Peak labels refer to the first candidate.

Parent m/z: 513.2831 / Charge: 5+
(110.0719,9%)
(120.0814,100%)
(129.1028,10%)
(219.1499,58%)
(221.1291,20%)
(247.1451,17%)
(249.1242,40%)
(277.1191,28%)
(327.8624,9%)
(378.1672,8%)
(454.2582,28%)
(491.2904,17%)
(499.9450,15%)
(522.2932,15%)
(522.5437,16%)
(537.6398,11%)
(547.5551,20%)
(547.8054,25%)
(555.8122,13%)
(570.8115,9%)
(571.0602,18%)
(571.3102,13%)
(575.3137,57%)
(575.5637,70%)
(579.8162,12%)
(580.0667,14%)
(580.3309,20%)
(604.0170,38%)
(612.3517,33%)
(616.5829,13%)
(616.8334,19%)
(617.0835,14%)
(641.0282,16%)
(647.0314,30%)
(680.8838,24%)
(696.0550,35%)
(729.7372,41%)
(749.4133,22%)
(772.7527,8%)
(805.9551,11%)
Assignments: 491.2904 y8^2 | 327.8624 y8^3 | 555.8122 y9^2 | 612.3517 y10^2 | 680.8838 y11^2 | 454.2582 y11^3 | 749.4133 y12^2 | 499.9450 y12^3 | 805.9551 y13^2 | 537.6398 y13^3 | 604.0170 y15^3 | 647.0314 y16^3 | 696.0550 y17^3 | 729.7372 y18^3 | 772.7527 y19^3 | 247.1451 b2 | 219.1499 a2 | 221.1291 int. TF-CO | 249.1242 int. TF | 277.1191 int. FE | 378.1672 int. FET | 110.0719 immonium H | 120.0814 immonium F
Peptide: VFETFEAKIHHLETRPAQRPR
Match confidence: confident
Molecular formula: C115H180N36O31
Theoretical neutral mass: 2561.3615 Da
Mass error: +6.9 ppm
Backbone bonds with an ion: 11 of 20
Species: Homo sapiens
Observed mass: 2561.379 Da
Residues whose order the peaks leave open: V1-F2, A7-K8, T14-R21

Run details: Source organism: Homo sapiens. Protein cleavage by trypsin. Fragmentation | HCD.